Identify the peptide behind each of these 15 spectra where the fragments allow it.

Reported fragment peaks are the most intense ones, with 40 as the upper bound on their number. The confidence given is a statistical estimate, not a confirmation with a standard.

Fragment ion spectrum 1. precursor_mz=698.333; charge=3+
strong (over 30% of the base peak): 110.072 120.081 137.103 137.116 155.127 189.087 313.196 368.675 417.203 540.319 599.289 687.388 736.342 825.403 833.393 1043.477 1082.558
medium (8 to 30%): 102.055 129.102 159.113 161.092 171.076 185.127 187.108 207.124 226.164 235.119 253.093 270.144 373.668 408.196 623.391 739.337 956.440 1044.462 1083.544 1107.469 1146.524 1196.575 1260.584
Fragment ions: 102.055: imm. E; 110.072: imm. H; 120.081: imm. F; 137.116: y1-H2O; 155.127: y1; 207.124: int PH-CO; 226.164: y2; 235.119: int PH; 313.196: y3; 368.675: y7^2; 408.196: y8-H2O^2; 417.203: y8^2; 540.319: b4; 599.289: y6; 623.391: b5-CH4SO; 687.388: b5; 736.342: y7; 739.337: b12-NH3^2; 833.393: y8; 1044.462: y10-H2O; 1260.584: b10
Candidate: R(+10.01)IM(+15.99)LFTNEDNPHGNDSAK(+8.01) - fairly confident, 90%
Calculated mass: 2091.9763 Da | Bonds covered: 8 of 17 | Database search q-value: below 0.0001 | Order not fixed by the main ion series: R1-L4, T6-N10, G13-D15

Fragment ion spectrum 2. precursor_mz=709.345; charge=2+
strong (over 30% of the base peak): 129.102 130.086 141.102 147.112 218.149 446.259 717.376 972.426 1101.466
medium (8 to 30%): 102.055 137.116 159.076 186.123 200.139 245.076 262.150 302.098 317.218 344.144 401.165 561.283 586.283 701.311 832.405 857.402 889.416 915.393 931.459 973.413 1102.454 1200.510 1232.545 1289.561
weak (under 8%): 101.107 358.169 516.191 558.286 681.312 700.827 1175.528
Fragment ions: 101.107: imm. K; 102.055: imm. E; 129.102: y1-H2O; 130.086: y1-NH3; 147.112: y1; 200.139: y2-H2O; 218.149: y2; 245.076: int DE; 302.098: int GDE; 317.218: y3; 344.144: int DEV; 358.169: b3; 401.165: int GDEV; 446.259: y4; 558.286: a5; 561.283: y5; 586.283: b5; 700.827: parent-NH3^2; 701.311: b6; 717.376: y7; 832.405: y8; 857.402: b8; 931.459: y9; 972.426: b9; 1101.466: b10; 1175.528: y11; 1232.545: y12
Candidate: K(+57.02)GDEVDGVDEVAK - tentative, 45%; else (+57.02)-KGDEVDGVDEVAK - doubtful, 25%
The peaks do not settle the modification site.

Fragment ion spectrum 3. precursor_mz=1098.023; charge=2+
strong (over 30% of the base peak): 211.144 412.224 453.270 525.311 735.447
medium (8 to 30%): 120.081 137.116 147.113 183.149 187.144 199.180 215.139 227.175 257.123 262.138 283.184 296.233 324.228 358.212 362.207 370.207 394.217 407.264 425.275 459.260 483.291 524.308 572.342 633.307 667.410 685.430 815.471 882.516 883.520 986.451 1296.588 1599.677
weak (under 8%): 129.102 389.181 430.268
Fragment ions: 129.102: y1-H2O; 147.113: y1; 199.180: a2; 227.175: b2; 262.138: y2; 483.291: b5; 633.307: y5; 1599.677: y14
Candidate: IIANALSSEPAC(+57.02)LAEIEEDK + a sodium ion in place of a proton (+21.982 Da) (site open) - tentative, 40%

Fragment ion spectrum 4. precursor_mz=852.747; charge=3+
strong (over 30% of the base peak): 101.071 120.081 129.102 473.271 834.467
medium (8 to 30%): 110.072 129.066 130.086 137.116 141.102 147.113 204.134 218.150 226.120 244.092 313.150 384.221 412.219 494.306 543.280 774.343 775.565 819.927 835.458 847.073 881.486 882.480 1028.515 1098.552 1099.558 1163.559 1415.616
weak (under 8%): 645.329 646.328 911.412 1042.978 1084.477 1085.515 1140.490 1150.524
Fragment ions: 101.071: imm. Q; 110.072: imm. H; 120.081: imm. F; 129.102: b2^2; 130.086: y1-NH3; 147.113: y1; 218.150: y2; 244.092: int DQ; 473.271: y5; 847.073: parent-NH3^3; 881.486: b8-H2O; 1140.490: y10; 1150.524: y20^2; 1415.616: y12
Candidate: KKDQVTAQEIFQDNHED(+57.02)GPTAK - doubtful, 30%; else KKDQVTAQEIFQDNH(+57.02)EDGPTAK - doubtful, 5%
The peaks do not settle the modification site.

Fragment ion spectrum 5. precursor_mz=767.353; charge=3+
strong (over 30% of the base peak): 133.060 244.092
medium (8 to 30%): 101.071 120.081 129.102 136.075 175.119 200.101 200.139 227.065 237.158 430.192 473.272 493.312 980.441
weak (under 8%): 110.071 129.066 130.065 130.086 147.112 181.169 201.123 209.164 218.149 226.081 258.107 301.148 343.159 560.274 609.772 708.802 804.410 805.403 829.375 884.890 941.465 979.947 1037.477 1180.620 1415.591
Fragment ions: 101.071: imm. Q; 110.071: imm. H; 120.081: imm. F; 129.102: y1-H2O; 130.086: y1-NH3; 147.112: y1; 200.101: int AQ; 200.139: y2-H2O; 201.123: y2-NH3; 218.149: y2; 226.081: b2-H2O; 227.065: b2-NH3; 244.092: b2; 258.107: int QE; 301.148: int TAQ; 343.159: b3; 430.192: int TAQE; 473.272: y5; 829.375: y14^2; 884.890: y15-NH3^2
Candidate: DQVTAQEIFQDNH(+57.02)EDGPTAK - doubtful, 10%; else DQVTAQEIFQD(+57.02)NHEDGPTAK - doubtful, 10%; else DQVTAQEIFQDNHED(+57.02)GPTAK - doubtful, 10%; else DQVTAQEIFQDNHE(+57.02)DGPTAK - doubtful, 10%
The peaks do not settle the modification site.

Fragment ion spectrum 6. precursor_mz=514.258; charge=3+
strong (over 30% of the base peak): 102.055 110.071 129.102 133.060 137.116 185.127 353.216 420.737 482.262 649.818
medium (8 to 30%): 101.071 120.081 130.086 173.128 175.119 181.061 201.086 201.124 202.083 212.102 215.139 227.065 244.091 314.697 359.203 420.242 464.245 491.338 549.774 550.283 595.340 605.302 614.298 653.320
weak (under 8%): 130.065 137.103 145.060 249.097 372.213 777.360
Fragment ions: 101.071: imm. Q; 102.055: imm. E; 173.128: a2; 185.127: y1; 201.124: b2; 353.216: y3; 464.245: y4-H2O; 482.262: y4; 595.340: y5
Candidate: LSTQSNSNNIEPAR(+10.01) - fairly confident, 90%
Calculated mass: 1539.7517 Da | Bonds covered: 5 of 13 | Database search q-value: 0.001 | Order not fixed by the main ion series: L1-S2, T3-N9, P12-A13

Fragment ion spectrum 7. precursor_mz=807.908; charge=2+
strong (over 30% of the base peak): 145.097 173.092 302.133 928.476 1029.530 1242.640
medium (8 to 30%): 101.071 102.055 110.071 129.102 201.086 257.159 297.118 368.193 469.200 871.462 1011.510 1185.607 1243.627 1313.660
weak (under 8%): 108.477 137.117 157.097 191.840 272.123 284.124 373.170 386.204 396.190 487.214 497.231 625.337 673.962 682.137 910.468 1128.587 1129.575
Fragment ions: 101.071: imm. Q; 102.055: imm. E; 129.102: y1-H2O; 145.097: a2; 157.097: int GV; 173.092: b2; 201.086: int AE; 272.123: int AEA; 284.124: b3-H2O; 302.133: b3; 373.170: b4; 469.200: b6-H2O; 487.214: b6; 871.462: y9; 910.468: y10-H2O; 928.476: y10; 1011.510: y11-H2O; 1029.530: y11; 1128.587: y12; 1185.607: y13; 1242.640: y14; 1313.660: y15
Candidate: TAEAGGVTGKGQD(-18.01)GIGSK - doubtful, 25%; else TAEAGGVTGKGQDGIGS(-18.01)K - doubtful, 15%
The peaks do not settle the modification site.

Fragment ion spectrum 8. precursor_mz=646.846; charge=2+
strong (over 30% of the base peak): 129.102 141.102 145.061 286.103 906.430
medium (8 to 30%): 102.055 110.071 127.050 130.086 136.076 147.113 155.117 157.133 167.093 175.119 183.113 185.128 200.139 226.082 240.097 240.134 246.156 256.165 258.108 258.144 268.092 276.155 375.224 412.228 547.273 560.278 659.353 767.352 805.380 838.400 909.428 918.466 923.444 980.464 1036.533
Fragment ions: 102.055: imm. E; 129.102: y1-H2O; 130.086: y1-NH3; 136.076: imm. Y; 147.113: y1; 183.113: b2-NH3; 200.139: b2; 256.165: int ALA; 258.144: y2-H2O; 276.155: y2; 375.224: y3; 547.273: y4; 767.352: y6; 838.400: y7; 909.428: y8; 918.466: b9; 980.464: y9
Candidate: KALAAAGYD(+57.02)VEK - leaning, 75%

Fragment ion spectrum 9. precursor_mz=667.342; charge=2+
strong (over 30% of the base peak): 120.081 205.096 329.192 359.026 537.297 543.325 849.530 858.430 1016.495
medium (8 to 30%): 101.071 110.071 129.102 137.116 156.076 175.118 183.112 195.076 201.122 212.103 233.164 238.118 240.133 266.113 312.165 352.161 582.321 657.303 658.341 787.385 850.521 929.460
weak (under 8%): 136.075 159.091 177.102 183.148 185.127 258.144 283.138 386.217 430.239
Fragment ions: -
Candidate: unassigned

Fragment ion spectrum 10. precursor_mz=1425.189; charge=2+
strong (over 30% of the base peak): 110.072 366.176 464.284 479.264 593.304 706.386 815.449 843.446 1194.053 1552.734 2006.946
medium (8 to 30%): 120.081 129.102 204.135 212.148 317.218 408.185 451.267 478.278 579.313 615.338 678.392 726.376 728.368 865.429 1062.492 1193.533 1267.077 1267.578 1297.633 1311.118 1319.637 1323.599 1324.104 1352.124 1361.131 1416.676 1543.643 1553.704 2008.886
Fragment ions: 110.072: imm. H; 120.081: imm. F; 129.102: y1-H2O; 204.135: y2; 317.218: y3; 366.176: b3; 451.267: a4; 464.284: y4; 478.278: int HINL; 479.264: b4; 579.313: y5; 593.304: b5; 678.392: a6; 706.386: b6; 726.376: y6; 815.449: a7; 843.446: b7; 1062.492: b18^2; 1193.533: b20^2; 1267.077: b21^2; 1267.578: b21^2 isotope; 1297.633: b11; 1311.118: y22^2; 1352.124: b23^2; 1416.676: parent-NH3^2; 1552.734: y13; 2006.946: y17
Candidate: VEHINLHPELDGQEYVVEFDFLGK with a sodium ion in place of a proton (+21.982 Da) (unlocalised) - fairly confident, 90%

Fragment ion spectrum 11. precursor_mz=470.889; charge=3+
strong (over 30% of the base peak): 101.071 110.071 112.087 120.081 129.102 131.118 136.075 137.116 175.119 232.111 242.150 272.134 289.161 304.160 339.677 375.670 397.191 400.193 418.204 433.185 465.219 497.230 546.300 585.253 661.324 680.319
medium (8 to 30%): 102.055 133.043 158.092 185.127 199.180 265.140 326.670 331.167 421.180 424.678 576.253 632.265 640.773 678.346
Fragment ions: 101.071: imm. Q; 102.055: imm. E; 112.087: imm. R-NH3; 158.092: y1-NH3; 175.119: y1; 242.150: b2; 265.140: y4-NH3^2; 272.134: y2-NH3; 289.161: y2; 331.167: y5^2; 400.193: y3-H2O; 418.204: y3; 465.219: parent-NH3^3; 497.230: b8^2; 546.300: y4; 576.253: y9-H2O^2; 585.253: y9^2; 640.773: y10-NH3^2; 661.324: y5
Candidate: LQLLEDDKENR, carrying a calcium ion in place of two protons (+37.947 Da) at an undetermined site - fairly confident, 90%

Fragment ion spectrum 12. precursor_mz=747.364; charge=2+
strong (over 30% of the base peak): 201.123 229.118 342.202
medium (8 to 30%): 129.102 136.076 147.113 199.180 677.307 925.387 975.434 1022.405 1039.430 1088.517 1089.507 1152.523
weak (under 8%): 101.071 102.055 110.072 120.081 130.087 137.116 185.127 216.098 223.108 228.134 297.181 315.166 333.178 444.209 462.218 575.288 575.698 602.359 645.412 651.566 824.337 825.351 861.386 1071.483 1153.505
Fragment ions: 101.071: imm. Q; 102.055: imm. E; 129.102: y1-H2O; 130.087: y1-NH3; 147.113: y1; 201.123: a2; 216.098: int NT; 228.134: int LN; 229.118: b2; 315.166: y2-H2O; 333.178: y2; 342.202: b3; 444.209: y3-H2O; 462.218: y3; 677.307: y5; 824.337: y6; 925.387: y7; 975.434: y8-CH4SO; 1022.405: y8-NH3; 1039.430: y8; 1088.517: y9-CH4SO; 1152.523: y9
Candidate: DLLLNTM(+15.99)SQEE(+57.02)K - leaning, 75%

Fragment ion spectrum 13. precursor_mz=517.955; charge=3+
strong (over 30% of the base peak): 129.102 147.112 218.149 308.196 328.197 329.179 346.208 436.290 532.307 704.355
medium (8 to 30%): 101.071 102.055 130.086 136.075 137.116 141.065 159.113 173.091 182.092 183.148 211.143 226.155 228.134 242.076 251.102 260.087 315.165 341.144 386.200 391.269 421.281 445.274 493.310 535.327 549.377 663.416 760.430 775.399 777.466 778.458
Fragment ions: 101.071: imm. Q; 129.102: y1-H2O; 130.086: y1-NH3; 147.112: y1; 183.148: int PL-CO; 211.143: int PL; 218.149: y2; 226.155: b2; 228.134: int LN; 242.076: int D(+57.02)S-H2O; 260.087: int D(+57.02)S; 308.196: int PPL; 315.165: int SVQ; 328.197: y3-H2O; 329.179: y3-NH3; 346.208: y3; 386.200: int SVQA; 421.281: int PPLL; 436.290: b4; 445.274: y4; 532.307: y5; 549.377: b5; 663.416: b6; 704.355: y6; 760.430: b7-NH3; 775.399: y7; 777.466: b7
Candidate: KPPLLNNAD(+57.02)SVQAK - fairly confident, 90%
Calculated mass: 1550.8417 Da | Bonds covered: 11 of 13 | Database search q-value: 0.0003 | Order not fixed by the main ion series: K1-P2, P3-L4

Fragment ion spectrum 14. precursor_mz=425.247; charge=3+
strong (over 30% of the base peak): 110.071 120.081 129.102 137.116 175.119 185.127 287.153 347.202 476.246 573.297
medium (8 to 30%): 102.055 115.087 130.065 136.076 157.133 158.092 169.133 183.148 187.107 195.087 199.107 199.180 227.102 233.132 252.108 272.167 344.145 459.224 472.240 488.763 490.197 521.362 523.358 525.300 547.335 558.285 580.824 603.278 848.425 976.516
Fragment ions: 102.055: imm. E; 120.081: imm. F; 157.133: a2; 158.092: y1-NH3; 175.119: y1; 185.127: b2; 272.167: y2; 488.763: y7^2; 547.335: y4; 558.285: int KED(+57.02)K; 580.824: y9^2; 848.425: y6; 976.516: y7
Candidate: LALKED(+57.02)KFPR - tentative, 40%; else LALKE(+57.02)DKFPR - doubtful, 30%
The peaks do not settle the modification site.

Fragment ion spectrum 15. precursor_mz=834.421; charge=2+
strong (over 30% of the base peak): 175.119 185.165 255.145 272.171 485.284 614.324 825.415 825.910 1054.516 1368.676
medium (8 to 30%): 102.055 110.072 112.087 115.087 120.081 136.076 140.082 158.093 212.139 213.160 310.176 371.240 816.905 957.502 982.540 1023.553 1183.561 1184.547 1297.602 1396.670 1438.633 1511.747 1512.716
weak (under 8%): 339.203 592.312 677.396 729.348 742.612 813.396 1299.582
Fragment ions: -
Candidate: not identified

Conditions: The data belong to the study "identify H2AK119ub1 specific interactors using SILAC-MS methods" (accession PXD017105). This one is from Homo sapiens. Conditions of this sample: strain: HEK293T; material: nuclear extract pull-down; extract: mononucleosome pull-down, in-gel digest; bait: H2AK119ub1 mononucleosome and unmodified H2A mononucleosome mixed. Proteolytic enzyme: trypsin. Spectra were recorded on Q Exactive using HCD fragmentation.